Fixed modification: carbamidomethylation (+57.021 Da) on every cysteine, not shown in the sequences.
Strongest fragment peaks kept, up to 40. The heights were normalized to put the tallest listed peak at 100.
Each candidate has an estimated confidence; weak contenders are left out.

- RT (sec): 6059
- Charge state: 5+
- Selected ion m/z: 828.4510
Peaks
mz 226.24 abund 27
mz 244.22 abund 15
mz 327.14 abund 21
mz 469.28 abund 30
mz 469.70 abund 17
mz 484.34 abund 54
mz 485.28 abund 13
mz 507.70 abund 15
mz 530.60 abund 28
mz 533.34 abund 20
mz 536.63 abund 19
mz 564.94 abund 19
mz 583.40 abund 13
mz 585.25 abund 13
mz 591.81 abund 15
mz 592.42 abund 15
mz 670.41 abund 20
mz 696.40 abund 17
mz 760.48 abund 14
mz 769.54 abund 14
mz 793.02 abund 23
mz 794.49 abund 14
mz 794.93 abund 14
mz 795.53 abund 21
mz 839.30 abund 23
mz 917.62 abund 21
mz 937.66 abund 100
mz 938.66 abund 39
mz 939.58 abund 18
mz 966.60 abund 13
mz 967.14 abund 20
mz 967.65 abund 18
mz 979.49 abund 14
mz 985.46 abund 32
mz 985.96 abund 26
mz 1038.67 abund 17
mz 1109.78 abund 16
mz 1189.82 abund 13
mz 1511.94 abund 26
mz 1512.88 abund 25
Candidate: LRVDPVNFKLLSHSLLVTLACHLPNDFTPAVHASLDK - 90%
Modifications: only the fixed ones | Monoisotopic mass: 4137.2197 Da | Share of listed intensity explained: 52% | Bond coverage: 12 of 36 | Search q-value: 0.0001 | Observed mass: 4137.219 Da | Order taken from the database: L1-D4, P5-N7, F8-L10, L11-H13, S14-V17, T18-L23, P24-D26, P29-A30, A33-K37
Identified fragments: 937.66 is y9, 484.34 is b4, 938.66 is y9 M+1, 985.46 is b26^3+, 469.28 is y9^2+, 1511.94 is y14, 1512.88 is y14 M+1, 670.41 is y6, 533.34 is y5, 1038.67 is y10, 591.81 is b10^2+, 244.22 is y2-H2O, 769.54 is y7, 794.49 is b7, 760.48 is b13^2+, 485.28 is b4 M+1, 966.60 is b17^2+

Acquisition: The digestion used trypsin. Fragment ions were generated by HCD. Fragments were measured at unit resolution, so match them within 0.5 m/z.